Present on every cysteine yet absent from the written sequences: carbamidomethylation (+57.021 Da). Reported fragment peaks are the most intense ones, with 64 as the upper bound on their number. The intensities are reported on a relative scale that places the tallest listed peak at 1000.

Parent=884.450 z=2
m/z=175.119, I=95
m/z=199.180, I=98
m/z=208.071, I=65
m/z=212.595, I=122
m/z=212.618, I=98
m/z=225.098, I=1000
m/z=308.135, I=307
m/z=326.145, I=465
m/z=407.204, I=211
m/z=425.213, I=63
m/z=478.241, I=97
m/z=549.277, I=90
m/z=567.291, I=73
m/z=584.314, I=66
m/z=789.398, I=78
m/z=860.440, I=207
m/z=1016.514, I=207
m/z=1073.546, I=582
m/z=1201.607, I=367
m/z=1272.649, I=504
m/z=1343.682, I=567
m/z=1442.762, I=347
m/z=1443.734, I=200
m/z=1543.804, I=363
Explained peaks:
* 175.119 = y1
* 789.398 = y8
* 860.440 = y9
* 1016.514 = y11
* 1073.546 = y12
* 1201.607 = y13
* 1272.649 = y14
* 1343.682 = y15
* 1442.762 = y16
* 1543.804 = y17
* 225.098 = b2
* 326.145 = b3
* 425.213 = b4
* 567.291 = b6
* 308.135 = b3-H2O
* 407.204 = b4-H2O
* 478.241 = b5-H2O
* 549.277 = b6-H2O
Sequence: SHTVAAQGGVAAALGNMGR [99%]
PTMs: none | Calculated mass: 1766.8846 Da | Matched intensity: 90% | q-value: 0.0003 | Observed mass: 1766.885 Da | Residues the ladder does not order: S1-H2, G9-V10, A12-G18

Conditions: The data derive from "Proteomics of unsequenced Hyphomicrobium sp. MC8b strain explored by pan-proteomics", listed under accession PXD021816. This sample is of Hyphomicrobium sp. MC8b origin. Experimental condition: strain: MC8b; material: cells; medium: mineral minimal medium; time: exponential phase; genome: PRJEB40967. Protease: trypsin. The mass spectrometer was Q Exactive HF.